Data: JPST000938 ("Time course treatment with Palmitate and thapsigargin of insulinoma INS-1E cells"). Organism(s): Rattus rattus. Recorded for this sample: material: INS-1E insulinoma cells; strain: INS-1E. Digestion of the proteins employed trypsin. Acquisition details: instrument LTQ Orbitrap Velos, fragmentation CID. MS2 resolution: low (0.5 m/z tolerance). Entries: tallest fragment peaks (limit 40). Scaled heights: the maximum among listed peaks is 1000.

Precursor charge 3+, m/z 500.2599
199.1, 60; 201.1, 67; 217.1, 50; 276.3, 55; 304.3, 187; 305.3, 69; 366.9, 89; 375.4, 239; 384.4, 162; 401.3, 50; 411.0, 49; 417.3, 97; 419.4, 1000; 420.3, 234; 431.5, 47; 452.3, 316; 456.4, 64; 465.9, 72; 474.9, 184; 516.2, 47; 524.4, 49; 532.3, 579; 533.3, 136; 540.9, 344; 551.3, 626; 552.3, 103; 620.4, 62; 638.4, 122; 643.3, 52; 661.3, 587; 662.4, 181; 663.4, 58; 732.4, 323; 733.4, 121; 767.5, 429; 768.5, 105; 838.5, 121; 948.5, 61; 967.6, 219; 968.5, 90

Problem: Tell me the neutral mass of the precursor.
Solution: The calculation (m/z − 1.00728) × 3 returns 1497.758 Da.

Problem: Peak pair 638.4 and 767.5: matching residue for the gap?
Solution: Gap of 129.1 observed, consistent with residue mass 129.0 for glutamate (E).

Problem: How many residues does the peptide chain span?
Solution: 10 residues in total.

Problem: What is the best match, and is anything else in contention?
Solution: [+304.2054]-FVSEAELDER
How sure: confident, 99%
Close rivals: none close

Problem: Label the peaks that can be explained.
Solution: 304.3 (y2) | 366.9 (y6++) | 384.4 (b4++) | 401.3 (y3-H2O) | 411.0 (b5-H2O++) | 419.4 (b5++ or y3) | 431.5 (y7++) | 452.3 (b1) | 465.9 (y8-H2O++) | 474.9 (y8++) | 524.4 (y9++) | 532.3 (y4) | 533.3 (y4 iso1) | 540.9 (b7++) | 551.3 (b2) | 552.3 (b2 iso1) | 620.4 (b3-H2O) | 638.4 (b3) | 643.3 (y5-H2O) | 661.3 (y5) | 662.4 (y5 iso1) | 732.4 (y6) | 733.4 (y6 iso1) | 767.5 (b4) | 768.5 (b4 iso1) | 838.5 (b5) | 948.5 (y8) | 967.6 (b6) | 968.5 (b6 iso1)

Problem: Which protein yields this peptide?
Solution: NEFA-interacting nuclear protein NIP30 (Psme3ip1, Q6AY90, Rattus norvegicus), residues 15 to 24 (shared; other genes: 1).